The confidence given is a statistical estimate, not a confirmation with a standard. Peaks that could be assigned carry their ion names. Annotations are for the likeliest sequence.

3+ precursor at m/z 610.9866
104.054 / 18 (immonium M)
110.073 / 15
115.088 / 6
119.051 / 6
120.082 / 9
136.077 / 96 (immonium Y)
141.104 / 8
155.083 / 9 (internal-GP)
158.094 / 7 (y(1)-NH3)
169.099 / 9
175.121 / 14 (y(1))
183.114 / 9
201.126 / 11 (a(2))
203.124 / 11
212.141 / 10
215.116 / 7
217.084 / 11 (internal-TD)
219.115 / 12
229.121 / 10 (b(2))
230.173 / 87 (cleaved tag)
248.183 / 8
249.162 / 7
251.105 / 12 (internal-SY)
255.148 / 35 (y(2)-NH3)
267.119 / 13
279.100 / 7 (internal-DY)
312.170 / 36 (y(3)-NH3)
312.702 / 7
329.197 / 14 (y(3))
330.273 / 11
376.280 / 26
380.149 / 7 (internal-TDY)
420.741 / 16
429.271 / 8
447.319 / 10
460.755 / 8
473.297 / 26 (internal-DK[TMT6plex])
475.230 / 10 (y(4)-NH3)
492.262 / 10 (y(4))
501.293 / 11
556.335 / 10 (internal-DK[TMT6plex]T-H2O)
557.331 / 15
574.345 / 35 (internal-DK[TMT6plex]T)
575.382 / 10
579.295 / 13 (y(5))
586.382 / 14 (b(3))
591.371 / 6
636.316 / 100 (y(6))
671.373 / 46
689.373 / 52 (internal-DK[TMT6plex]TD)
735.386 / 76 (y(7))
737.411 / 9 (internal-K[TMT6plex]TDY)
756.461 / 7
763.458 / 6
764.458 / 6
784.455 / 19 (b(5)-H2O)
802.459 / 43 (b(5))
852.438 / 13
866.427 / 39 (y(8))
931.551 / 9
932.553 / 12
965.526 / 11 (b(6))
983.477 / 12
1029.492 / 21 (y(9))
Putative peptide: IDK[TMT6plex]TDYMVGSYGPR, near certain, 99%
PTMs: a TMT 6/10/11-plex tag on K3
Chemical formula: C78[13C]4H128N19[15N]O25S
Calculated mass: 1829.9185 Da
Bond coverage: 10 of 13
Protein: Rho GDP-dissociation inhibitor 1 (Arhgdia, Q99PT1)
Position in protein: 139-152
Residues the ladder does not order: I1-D2, T4-D5, G12-P13

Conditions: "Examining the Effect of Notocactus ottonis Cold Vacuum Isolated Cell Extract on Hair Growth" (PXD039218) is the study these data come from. Sample conditions: organism: Mus musculus; material: skin; treatment: vehicle (propylene glycol, ethanol, water); time: 1 week; fraction: 4. Digest: trypsin. Spectra were acquired by HCD fragmentation; the instrument was Q Exactive.